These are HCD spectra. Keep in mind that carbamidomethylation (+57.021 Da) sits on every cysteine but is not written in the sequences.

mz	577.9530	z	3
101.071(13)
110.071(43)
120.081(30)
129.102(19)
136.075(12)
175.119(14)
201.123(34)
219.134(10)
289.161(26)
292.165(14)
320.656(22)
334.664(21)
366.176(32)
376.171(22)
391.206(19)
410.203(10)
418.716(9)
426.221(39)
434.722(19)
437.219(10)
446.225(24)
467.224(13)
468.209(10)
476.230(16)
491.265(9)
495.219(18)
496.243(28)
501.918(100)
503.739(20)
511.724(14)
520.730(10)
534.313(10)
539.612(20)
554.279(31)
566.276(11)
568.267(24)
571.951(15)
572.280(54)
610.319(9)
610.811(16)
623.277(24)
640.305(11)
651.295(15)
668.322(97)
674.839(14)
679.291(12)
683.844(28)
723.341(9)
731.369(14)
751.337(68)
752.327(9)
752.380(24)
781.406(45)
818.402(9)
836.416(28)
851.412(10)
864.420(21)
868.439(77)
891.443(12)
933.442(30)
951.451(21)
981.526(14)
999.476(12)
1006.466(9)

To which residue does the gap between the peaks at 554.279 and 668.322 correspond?
Peak-to-peak difference 114.043; matches asparagine (N), residue mass 114.043.

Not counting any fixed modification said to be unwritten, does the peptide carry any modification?
No, there is none to report.

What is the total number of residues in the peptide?
Its length is 14 residues.

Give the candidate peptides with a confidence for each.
{"DLHEQQLSLNQHNR": 0.99}

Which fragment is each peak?
175.119 y1+
289.161 y2+
426.221 y3+
554.279 y4+
668.322 y5+
334.664 y5++
781.406 y6+
391.206 y6++
868.439 y7+
434.722 y7++
981.526 y8+
491.265 y8++
683.844 y11++
752.380 y12++
501.918 y12+++
539.612 y13+++
366.176 b3+
495.219 b4+
623.277 b5+
751.337 b6+
376.171 b6++
864.420 b7+
951.451 b8+
476.230 b8++
651.295 y5-NH3+
851.412 y7-NH3+
610.319 y10-H2O++
610.811 y10-NH3++
674.839 y11-H2O++
933.442 b8-H2O+
467.224 b8-H2O++
201.123 a2+
723.341 a6+
571.951 prec-H2O+++
572.280 prec-NH3+++
101.071 Q immonium
110.071 H immonium